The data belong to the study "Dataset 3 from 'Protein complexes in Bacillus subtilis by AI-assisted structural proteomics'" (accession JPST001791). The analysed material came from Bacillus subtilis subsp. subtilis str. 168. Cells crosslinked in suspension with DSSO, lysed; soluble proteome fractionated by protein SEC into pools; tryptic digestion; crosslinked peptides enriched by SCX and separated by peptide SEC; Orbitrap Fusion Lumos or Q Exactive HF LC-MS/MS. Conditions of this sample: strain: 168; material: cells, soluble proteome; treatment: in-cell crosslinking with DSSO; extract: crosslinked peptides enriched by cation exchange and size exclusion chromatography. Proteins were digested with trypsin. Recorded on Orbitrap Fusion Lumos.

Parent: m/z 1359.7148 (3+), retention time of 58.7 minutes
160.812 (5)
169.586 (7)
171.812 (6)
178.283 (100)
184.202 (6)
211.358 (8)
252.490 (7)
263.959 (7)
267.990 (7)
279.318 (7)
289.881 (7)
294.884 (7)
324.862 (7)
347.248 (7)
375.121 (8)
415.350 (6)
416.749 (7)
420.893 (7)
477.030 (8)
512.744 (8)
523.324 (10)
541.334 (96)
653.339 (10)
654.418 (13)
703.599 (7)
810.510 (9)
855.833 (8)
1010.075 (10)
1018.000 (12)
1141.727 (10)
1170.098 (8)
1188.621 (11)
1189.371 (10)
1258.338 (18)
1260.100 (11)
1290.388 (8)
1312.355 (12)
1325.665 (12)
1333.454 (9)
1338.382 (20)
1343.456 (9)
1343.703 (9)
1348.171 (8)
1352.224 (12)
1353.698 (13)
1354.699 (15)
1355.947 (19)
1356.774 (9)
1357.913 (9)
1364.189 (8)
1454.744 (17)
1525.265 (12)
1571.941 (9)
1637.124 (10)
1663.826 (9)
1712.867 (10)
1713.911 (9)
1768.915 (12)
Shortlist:
* AAYPIHM(ox)INNIVTPSMAGHPSAIVFLTADAFGVLPPISK, 60%
Interpreted peaks: 523.324 y5-H2O; 541.334 y5; 653.339 b6; 654.418 y6; 810.510 y8; 1018.000 b19 2+; 1312.355 y37 3+; 1338.382 precursor-CH4SO 3+; 1353.698 b12; 1354.699 b12 isotope; 1454.744 b13; 1525.265 b29 2+; 1768.915 b34 2+